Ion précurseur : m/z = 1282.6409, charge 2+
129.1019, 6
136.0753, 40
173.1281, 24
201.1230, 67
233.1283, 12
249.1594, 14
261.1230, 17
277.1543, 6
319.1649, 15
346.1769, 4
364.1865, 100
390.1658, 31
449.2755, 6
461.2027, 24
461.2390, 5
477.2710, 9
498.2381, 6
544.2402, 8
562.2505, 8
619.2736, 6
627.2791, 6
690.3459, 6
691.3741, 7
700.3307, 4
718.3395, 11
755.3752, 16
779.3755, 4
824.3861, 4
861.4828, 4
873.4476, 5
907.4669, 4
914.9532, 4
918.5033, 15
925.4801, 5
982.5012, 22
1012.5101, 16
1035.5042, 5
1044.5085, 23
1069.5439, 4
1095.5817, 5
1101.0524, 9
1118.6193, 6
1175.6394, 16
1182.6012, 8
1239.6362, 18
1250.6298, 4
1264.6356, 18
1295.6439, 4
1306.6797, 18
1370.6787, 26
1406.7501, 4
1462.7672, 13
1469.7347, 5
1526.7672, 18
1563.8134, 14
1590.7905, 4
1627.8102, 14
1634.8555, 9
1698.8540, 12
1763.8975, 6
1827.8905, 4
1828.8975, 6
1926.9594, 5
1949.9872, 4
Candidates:
#1 TVYLPYEATGVMGSIGGIKEM(+15.99)FKG (99%)
Calculated monoisotopic mass: 2563.2702 Da; Intensity explained: 85%; Measured neutral mass: 2563.267 Da
Marked peaks: 498.24 [y4]; 627.28 [y5]; 755.38 [y6]; 925.48 [y8]; 982.50 [y9]; 1095.58 [y10]; 1239.64 [y12]; 1370.68 [y13]; 1469.73 [y14]; 1526.77 [y15]; 1627.81 [y16]; 1698.85 [y17]; 1827.89 [y18]; 1044.51 [y20^2+]; 1101.05 [y21^2+]; 201.12 [b2]; 364.19 [b3]; 477.27 [b4]; 691.37 [y6-CH4SO]; 861.48 [y8-CH4SO]; 907.47 [y8-H2O]; 918.50 [y9-CH4SO]; 1118.62 [y11-CH4SO]; 1175.64 [y12-CH4SO]; 1306.68 [y13-CH4SO]; 1462.77 [y15-CH4SO]; 1563.81 [y16-CH4SO]; 1634.86 [y17-CH4SO]; 1763.90 [y18-CH4SO]; 1926.96 [y19-CH4SO]; 1012.51 [y20-CH4SO^2+]; 1035.50 [y20-H2O^2+]; 346.18 [b3-H2O]; 173.13 [a2]; 449.28 [a4]; 233.13 [PY-CO internal]; 249.16 [YL-CO internal]; 261.12 [PY internal]; 277.15 [YL internal]; 390.17 [PYE internal]; 461.20 [PYEA internal]; 562.25 [PYEAT internal]; 619.27 [PYEATG internal]; 136.08 [Y immonium]; 1828.90 [y18 isotope]

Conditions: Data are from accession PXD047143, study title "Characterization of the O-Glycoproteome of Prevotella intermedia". Organism: Prevotella intermedia ATCC 25611 = DSM 20706. The sample: strain: ATCC 25611. For digestion, trypsin was used. Instrument: Orbitrap Fusion Lumos.